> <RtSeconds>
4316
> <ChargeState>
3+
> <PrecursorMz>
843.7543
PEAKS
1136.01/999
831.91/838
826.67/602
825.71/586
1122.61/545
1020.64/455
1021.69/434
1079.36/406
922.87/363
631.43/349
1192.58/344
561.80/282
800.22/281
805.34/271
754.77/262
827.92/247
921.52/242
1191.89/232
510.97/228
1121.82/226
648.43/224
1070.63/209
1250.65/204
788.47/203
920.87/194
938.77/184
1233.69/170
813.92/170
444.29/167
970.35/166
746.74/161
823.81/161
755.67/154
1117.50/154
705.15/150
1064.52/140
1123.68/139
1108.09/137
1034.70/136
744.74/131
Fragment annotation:
y4 444.29
y6 648.43
y10 1122.61
y11 1250.65
y13++ 705.15
y15++ 805.34
b8 921.52
b9 1020.64
b18++ 970.35
b20++ 1079.36
b21++ 1136.01
y11-NH3 1233.69
b19-H2O++ 1034.70
b12-H2O++ or y6-NH3 631.43
y10 isotope 1123.68
Plausible peptides:
1. IQGM[Oxidation]NITFVTSAQTDEEGFALLK - highly likely
Modifications: oxidation on M4 | Molecular formula: C111H177N27O38S | Monoisotopic mass: 2528.2469 Da | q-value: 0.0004 | Protein match: Large ribosomal subunit protein uL5 (rplE, A0A1M6U8T9) | Protein's organism: Xylanibacter ruminicola | Residues whose order the peaks leave open: I1-F8, S11-A12, T14-E17, L22-K23

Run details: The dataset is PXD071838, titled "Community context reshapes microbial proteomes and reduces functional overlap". The enzyme used for digestion was trypsin. The experiment used CID for fragmentation. Fragment m/z values are accurate only to about 0.5.